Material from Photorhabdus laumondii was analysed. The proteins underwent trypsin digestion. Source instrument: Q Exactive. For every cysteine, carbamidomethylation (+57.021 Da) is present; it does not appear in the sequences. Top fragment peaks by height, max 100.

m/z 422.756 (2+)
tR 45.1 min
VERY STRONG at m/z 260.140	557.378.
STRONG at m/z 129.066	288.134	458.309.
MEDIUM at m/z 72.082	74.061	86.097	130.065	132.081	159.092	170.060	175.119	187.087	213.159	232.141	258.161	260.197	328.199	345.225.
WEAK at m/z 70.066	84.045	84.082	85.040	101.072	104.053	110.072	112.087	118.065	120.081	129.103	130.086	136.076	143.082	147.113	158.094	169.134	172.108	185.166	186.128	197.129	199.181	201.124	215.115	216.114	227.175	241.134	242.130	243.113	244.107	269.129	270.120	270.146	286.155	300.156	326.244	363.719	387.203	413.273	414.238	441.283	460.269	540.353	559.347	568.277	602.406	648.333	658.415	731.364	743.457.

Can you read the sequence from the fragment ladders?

Neutral precursor mass: 843.497 Da, from m/z 422.756 at charge 2+.

y ladder from the C-terminus, baseline water + proton = 19.018:
y1 175.119: +156.101 = R
y2 232.141: +57.022 = G
y3 345.225: +113.084 = L/I
y4 458.309: +113.084 = L/I
y5 557.378: +99.069 = V
y6 743.457: +186.079 = W
Last y -> MH+ (whole peptide): 101.05 = T

The b ions, taken from the N-terminus, build up from a proton (1.007):
b2 288.134: +287.127 = a gap consistent with M + R, or T + W
b3 387.203: +99.069 = V

The matched peptide reads TWVILGR and has a calculated mass of 843.497 Da. The mass differences alone cannot distinguish L from I.

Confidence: 99%
Marked peaks: {"y5": 557.378, "a2": 260.140, "b2": 288.134, "y4": 458.309, "Imm-L/I": 86.097, "y3": 345.225, "a1": 74.061, "Imm-W": 159.092, "internal WV-CO": 258.161, "Imm-V": 72.082, "y1": 175.119, "y2": 232.141, "y3-NH3": 328.199, "internal VI": 213.159, "y2-NH3": 215.115, "y6-NH3(2+)": 363.719, "b3": 387.203, "internal WV": 286.155, "internal VI-CO": 185.166, "y6": 743.457, "y1-NH3": 158.094, "prec-NH3(2+)": 414.238, "y5-NH3": 540.353, "y4-NH3": 441.283, "internal IL": 227.175, "internal VIL": 326.244, "Imm-R-NH3": 112.087, "internal IL-CO": 199.181}